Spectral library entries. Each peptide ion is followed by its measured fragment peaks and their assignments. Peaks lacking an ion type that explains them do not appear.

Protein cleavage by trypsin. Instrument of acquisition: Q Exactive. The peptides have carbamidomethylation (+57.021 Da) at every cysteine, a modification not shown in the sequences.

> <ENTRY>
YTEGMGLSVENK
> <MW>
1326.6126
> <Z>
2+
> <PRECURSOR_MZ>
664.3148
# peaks
102.056 <6%> = imm(E)
104.053 <8%> = imm(M)
129.103 <23%> = y1-18
130.086 <7%> = y1-17
136.076 <100%> = imm(Y)
147.113 <6%> = y1
187.071 <3%> = internal EG
237.124 <33%> = a2
244.129 <4%> = y2-17
247.108 <22%> = b2-18
258.146 <3%> = internal GLS
261.155 <19%> = y2
265.119 <13%> = b2
288.120 <6%> = internal TEG
372.189 <16%> = y3-18
390.198 <8%> = y3
489.264 <8%> = y4
576.298 <18%> = y5
746.405 <17%> = y7
934.461 <12%> = y9
1063.503 <6%> = y10
Estimated confidence: firm, 99%

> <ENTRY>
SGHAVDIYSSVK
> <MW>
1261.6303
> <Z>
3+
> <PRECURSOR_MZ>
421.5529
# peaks
110.072 <35%> = imm(H)
129.103 <27%> = y1-18
130.087 <20%> = y1-17
136.076 <100%> = imm(Y)
147.113 <33%> = y1
175.072 <4%> = internal SS
195.089 <4%> = internal GH
209.104 <9%> = internal HA
223.109 <4%> = internal YS-28
233.093 <6%> = internal YS-18
246.182 <13%> = y2
251.103 <4%> = internal YS
254.125 <3%> = a3
264.110 <8%> = b3-18
266.126 <3%> = internal GHA
282.120 <36%> = b3
325.163 <5%> = a4
333.214 <9%> = y3
353.158 <29%> = b4
423.200 <9%> = internal HAVD
424.233 <11%> = a5
452.226 <11%> = b5
549.245 <5%> = b6-18
567.255 <34%> = b6
583.310 <19%> = y5
680.339 <3%> = b7
Estimated confidence: firm, 99%